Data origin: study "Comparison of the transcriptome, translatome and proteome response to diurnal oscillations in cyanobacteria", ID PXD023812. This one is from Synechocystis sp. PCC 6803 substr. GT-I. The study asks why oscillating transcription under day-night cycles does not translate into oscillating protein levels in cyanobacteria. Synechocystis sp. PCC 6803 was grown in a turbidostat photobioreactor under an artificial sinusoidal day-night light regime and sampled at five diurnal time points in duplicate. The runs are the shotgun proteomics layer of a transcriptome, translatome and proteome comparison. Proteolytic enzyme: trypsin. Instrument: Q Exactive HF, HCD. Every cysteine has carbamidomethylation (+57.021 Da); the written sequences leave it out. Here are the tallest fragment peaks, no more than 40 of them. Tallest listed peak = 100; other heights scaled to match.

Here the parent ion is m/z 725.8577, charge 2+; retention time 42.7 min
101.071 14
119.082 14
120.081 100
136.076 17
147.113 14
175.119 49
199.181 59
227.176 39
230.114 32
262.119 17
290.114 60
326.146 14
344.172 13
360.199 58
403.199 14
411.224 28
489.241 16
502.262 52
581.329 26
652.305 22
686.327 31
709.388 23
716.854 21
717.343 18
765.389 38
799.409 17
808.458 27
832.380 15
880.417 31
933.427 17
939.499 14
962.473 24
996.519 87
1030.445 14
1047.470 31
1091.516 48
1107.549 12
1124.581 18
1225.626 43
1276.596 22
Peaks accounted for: immonium Q (101.071), immonium F (120.081), immonium Y (136.076), y1 (175.119), y3 (360.199), y4 (489.241), y5 (652.305), b6 (686.327), precursor-H2O++ (716.854), precursor-NH3++ (717.343), y6 (765.389), b7 (799.409), y7 (880.417), b8 (962.473), b9 (1091.516), b11 (1276.596)
Putative peptide: [-17.0265]-QVFGRDLYEGQR
Estimated probability: 99%
Calculated mass: 1449.7001 Da; Share of listed intensity explained: 44%; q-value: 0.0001; Observed mass: 1449.701 Da
Likely interfering peptide: LLTQGMVQGITYK (2+), giving y1 (147.113), b2 (227.176), y3 (411.224), y5 (581.329), y6 (709.388), y7 (808.458), y8 (939.499), y9 (996.519), y10 (1124.581), y11 (1225.626)